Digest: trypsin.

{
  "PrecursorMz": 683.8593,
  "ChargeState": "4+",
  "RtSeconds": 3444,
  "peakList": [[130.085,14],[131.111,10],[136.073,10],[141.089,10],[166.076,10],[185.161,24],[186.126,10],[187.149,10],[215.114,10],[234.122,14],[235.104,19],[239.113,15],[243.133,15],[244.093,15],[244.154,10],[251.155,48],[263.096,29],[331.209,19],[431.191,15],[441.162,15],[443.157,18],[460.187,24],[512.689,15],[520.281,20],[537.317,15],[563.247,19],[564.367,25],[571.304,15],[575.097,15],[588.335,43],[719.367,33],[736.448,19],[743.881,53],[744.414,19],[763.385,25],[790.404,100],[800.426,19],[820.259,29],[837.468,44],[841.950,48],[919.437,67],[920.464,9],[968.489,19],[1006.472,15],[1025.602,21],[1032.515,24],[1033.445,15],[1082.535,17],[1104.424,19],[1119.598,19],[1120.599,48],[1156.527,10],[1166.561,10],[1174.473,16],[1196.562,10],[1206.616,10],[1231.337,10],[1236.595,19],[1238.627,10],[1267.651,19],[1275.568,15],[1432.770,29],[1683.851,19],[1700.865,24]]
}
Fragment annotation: 130.09 y1-NH3, 251.16 b2, 460.19 internal-EAMQ, 564.37 b5, 571.30 y5-NH3, 588.34 y5, 719.37 y6, 743.88 b13++, 790.40 y7, 800.43 b14++, 841.95 b15-H2O++, 919.44 y8, 1032.52 y9, 1683.85 b15-NH3, 1700.87 b15
ID: IHTIVISVQHNEDITLEAMQEALK
Probability correct: 90%
Explained intensity: 40% | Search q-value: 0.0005 | Order not fixed by the main ion series: I1-H2, T3-V5, I6-D13, Q20-K24